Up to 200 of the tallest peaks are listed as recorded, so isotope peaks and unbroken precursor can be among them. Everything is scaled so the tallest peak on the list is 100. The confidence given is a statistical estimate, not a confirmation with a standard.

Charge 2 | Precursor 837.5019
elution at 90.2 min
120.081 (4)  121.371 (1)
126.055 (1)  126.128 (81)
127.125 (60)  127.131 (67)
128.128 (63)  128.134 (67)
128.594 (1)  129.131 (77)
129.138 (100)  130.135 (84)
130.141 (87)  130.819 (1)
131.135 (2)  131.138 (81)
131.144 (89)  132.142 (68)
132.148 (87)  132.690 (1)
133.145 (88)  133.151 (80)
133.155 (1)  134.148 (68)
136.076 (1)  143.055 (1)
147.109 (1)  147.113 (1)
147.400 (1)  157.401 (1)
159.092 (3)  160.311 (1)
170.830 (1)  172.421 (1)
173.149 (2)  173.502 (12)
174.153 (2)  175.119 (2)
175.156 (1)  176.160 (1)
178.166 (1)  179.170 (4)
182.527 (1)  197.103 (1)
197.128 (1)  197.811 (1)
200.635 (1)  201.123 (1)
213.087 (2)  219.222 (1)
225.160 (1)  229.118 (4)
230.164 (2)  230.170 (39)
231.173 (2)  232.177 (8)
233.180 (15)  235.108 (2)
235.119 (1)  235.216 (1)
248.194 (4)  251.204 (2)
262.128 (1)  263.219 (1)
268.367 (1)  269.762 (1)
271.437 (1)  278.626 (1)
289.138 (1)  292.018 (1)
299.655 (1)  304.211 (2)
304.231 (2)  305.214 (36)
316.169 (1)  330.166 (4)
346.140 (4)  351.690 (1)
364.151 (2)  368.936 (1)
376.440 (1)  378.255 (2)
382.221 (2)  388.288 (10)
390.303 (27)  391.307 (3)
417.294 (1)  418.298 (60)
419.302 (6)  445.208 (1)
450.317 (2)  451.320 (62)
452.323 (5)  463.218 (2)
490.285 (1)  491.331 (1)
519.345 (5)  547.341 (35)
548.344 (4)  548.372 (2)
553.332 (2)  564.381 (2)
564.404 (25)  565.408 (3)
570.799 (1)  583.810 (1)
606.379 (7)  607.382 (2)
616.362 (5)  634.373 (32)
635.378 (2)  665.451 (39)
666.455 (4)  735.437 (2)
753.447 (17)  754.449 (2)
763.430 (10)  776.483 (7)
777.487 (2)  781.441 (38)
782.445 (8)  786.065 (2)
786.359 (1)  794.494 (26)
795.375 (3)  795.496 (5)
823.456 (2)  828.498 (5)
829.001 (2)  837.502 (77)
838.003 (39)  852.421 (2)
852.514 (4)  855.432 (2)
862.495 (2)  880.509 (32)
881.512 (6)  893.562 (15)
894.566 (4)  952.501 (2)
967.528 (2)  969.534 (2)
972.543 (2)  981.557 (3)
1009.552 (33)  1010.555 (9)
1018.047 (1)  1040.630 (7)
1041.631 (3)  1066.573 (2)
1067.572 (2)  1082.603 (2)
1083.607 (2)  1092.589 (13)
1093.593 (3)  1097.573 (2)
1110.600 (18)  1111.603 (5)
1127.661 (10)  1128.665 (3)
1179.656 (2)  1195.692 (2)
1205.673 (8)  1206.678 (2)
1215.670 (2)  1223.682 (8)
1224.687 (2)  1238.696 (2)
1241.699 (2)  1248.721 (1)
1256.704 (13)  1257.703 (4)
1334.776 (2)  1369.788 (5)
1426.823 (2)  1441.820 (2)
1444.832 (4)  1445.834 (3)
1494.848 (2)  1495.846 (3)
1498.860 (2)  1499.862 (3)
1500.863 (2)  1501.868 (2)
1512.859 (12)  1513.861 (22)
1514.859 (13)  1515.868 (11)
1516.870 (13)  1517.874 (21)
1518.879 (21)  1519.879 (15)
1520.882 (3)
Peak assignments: 451.320 y1, 564.404 y2, 665.451 y3, 794.494 y4, 893.562 y5, 1040.630 y6, 1127.661 y7, 1256.704 y8, 418.298 b1, 547.341 b2, 634.373 b3, 781.441 b4, 880.509 b5, 1009.552 b6, 1110.600 b7, 1223.682 b8, 776.483 y4-18, 1238.696 y8-18, 616.362 b3-18, 763.430 b4-18, 862.495 b5-18, 1092.589 b7-18, 1205.673 b8-18, 390.303 a1, 519.345 a2, 606.379 a3, 753.447 a4, 852.514 a5, 981.557 a6, 1082.603 a7, 1195.692 a8, 828.498 p-18^2, 837.502 p^2, 201.123 internal VE-28, 229.118 internal VE, 235.108 internal SF, 330.166 internal VET, 346.140 internal ESF-18, 364.151 internal ESF, 463.218 internal ESFV, 120.081 immonium F, 305.214 tag ion, 126.128 reporter, 127.125 reporter, 127.131 reporter, 128.128 reporter, 128.134 reporter, 129.131 reporter, 129.138 reporter, 130.135 reporter, 130.141 reporter, 131.135 reporter, 131.138 reporter, 131.144 reporter, 132.142 reporter, 132.148 reporter, 133.145 reporter, 133.151 reporter, 133.155 reporter, 134.148 reporter, 391.307 a1+i, 419.302 b1+i, 452.323 y1+i, 548.344 b2+i, 565.408 y2+i, 607.382 a3+i, 635.378 b3+i, 666.455 y3+i, 754.449 a4+i, 777.487 y4-18+i, 782.445 b4+i, 795.496 y4+i, 829.001 p-18^2+i, 838.003 p^2+i, 881.512 b5+i, 894.566 y5+i, 1010.555 b6+i, 1041.631 y6+i, 1083.607 a7+i, 1093.593 b7-18+i, 1111.603 b7+i, 1128.665 y7+i, 1206.678 b8-18+i, 1224.687 b8+i, 1257.703 y8+i
Peptide: [+304.2071]-IESFVETLK[+304.2071]
Match confidence: 0.99
Mods: a TMTpro tag on the N-terminus and a TMTpro tag on K9; Calculated monoisotopic mass: 1672.9897 Da; Matched intensity: 85%; Backbone bonds with an ion: 8 of 8; Protein match: Translation initiation factor eIF2B subunit beta (Eif2b2, Q62818); Organism: Rattus norvegicus; Order not shown by the fragments: none

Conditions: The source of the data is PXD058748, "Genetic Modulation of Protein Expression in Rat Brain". Source species: Rattus norvegicus. Sample conditions: material: whole brain. Peptides were generated by digestion with trypsin. Fragmentation by HCD; spectra measured on Orbitrap Fusion.